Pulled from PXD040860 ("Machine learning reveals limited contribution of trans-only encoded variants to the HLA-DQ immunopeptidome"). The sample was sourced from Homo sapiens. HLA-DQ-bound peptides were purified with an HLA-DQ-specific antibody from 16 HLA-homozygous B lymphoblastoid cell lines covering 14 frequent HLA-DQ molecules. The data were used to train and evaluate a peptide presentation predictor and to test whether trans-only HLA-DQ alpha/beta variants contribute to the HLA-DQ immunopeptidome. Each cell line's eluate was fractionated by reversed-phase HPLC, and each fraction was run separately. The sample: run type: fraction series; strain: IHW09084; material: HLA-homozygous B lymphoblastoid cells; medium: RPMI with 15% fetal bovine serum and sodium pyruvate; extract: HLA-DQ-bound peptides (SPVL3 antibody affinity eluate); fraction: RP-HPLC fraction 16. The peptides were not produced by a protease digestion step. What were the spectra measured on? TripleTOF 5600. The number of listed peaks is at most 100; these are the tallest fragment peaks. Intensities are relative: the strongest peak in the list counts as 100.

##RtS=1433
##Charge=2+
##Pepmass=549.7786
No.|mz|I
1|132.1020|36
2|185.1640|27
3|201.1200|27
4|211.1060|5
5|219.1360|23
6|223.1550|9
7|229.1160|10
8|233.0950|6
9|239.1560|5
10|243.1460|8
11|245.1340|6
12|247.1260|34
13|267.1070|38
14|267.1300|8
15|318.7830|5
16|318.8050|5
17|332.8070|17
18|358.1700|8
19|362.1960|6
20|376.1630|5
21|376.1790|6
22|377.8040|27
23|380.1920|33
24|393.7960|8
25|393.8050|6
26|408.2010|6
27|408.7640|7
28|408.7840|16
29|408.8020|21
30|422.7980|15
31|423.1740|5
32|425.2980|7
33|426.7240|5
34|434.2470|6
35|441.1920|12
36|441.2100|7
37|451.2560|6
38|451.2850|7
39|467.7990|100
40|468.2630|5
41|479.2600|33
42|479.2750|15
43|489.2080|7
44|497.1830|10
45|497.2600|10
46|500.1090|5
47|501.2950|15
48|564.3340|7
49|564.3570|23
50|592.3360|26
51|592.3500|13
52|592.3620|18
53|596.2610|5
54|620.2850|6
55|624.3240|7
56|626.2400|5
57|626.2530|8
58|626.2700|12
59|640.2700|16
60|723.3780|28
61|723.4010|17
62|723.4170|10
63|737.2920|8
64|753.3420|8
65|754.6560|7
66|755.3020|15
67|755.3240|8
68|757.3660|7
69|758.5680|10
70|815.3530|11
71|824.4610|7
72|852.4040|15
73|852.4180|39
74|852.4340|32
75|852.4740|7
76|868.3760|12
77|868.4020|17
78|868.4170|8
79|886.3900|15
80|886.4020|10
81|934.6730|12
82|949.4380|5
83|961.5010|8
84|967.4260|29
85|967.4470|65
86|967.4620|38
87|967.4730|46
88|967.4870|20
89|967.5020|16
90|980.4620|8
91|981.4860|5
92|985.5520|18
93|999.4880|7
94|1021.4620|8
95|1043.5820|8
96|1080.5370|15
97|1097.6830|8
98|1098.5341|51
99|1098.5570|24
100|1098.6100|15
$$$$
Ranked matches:
* VIEHIMEDL	very strong
Mass error: -0.0 ppm
Backbone bonds with an ion: 8 of 8
Protein: Protein S100-A9 (S100A9, P06702)
Residues: 58-66
Organism: Homo sapiens
Precursor neutral mass: 1097.543 Da
Residues the ladder does not order: none
Fragment matches: 132.1020 y(1), 247.1260 y(2), 376.1790 y(3), 620.2850 y(5), 757.3660 y(6), 886.4020 y(7), 999.4880 y(8), 479.2600 b(4), 592.3500 b(5), 723.3780 b(6), 362.1960 b(6)++, 852.4340 b(7), 426.7240 b(7)++, 967.4620 b(8), 229.1160 y(2)-H2O, 489.2080 y(4)-H2O, 868.3760 y(7)-H2O, 981.4860 y(8)-H2O, 949.4380 b(8)-H2O, 185.1640 a(2), 564.3570 a(5), 1098.5570 parent, 380.1920 int. IEH